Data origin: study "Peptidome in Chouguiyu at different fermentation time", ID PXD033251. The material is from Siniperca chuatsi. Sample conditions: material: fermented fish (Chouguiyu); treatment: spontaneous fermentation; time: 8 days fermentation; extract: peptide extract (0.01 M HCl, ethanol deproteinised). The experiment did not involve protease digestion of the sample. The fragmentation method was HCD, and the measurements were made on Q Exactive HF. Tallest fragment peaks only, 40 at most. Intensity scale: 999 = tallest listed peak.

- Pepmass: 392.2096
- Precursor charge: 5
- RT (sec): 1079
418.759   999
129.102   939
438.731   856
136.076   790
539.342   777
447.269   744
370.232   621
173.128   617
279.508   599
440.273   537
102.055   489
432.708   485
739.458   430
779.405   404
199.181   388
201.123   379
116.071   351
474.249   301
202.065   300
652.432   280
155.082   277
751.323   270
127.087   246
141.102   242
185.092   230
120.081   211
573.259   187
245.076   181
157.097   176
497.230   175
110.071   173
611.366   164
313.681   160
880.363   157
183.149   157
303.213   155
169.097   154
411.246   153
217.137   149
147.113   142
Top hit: ISKQEYDEAGPSIVHRK
Assignment confidence: 0.99
PTMs: none; Molecular formula: C85H137N25O28; Calculated monoisotopic mass: 1956.0065 Da; Mass error: +2.6 ppm; Intensity explained: 69%; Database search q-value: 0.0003; Protein: Skeletal muscle alpha-actin (Q6TKP3); Position in protein: 359-375; Order taken from the database: I1-S2, K3-D7
Peak identities: 102.055: Imm-E, 110.071: Imm-H, 127.087: internal-GP-28, 129.102: y1-18, 136.076: Imm-Y, 147.113: y1, 155.082: internal-GP, 157.097: internal-PS-28, 173.128: a2, 185.092: internal-PS, 201.123: b2, 245.076: internal-DE, 279.508: y7^3+, 303.213: y2, 370.232: y6^2+, 418.759: y7^2+, 432.708: b7^2+, 440.273: y3, 447.269: y8^2+, 497.230: b8^2+, 539.342: y4, 652.432: y5, 739.458: y6